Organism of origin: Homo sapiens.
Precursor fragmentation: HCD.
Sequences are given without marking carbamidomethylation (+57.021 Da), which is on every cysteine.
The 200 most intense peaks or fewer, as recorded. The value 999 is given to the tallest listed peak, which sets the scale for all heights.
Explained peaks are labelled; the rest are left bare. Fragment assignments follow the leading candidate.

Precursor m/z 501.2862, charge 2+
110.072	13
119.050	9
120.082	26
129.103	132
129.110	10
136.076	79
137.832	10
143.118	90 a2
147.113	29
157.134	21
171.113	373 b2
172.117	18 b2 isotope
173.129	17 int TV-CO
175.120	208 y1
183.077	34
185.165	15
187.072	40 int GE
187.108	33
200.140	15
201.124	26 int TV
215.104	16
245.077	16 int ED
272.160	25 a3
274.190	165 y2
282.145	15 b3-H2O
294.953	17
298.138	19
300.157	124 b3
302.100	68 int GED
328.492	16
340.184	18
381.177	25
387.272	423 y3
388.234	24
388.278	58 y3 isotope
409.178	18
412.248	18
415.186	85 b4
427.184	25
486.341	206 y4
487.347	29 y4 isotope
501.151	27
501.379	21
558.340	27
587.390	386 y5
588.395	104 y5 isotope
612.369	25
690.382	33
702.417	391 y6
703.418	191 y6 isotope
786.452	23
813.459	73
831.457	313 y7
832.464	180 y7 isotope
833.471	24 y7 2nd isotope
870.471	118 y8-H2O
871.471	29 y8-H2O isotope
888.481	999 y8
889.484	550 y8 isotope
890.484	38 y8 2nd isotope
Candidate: IGEDTVLVR - 99%
Modified residues: none
Monoisotopic mass: 1000.5553 Da
Error: +2.5 ppm
Bonds covered: 8 of 8
Protein match: TBC1 domain family member 9 (TBC1D9, Q6ZT07)
Protein positions: 1183-1191
Precursor neutral mass: 1000.558 Da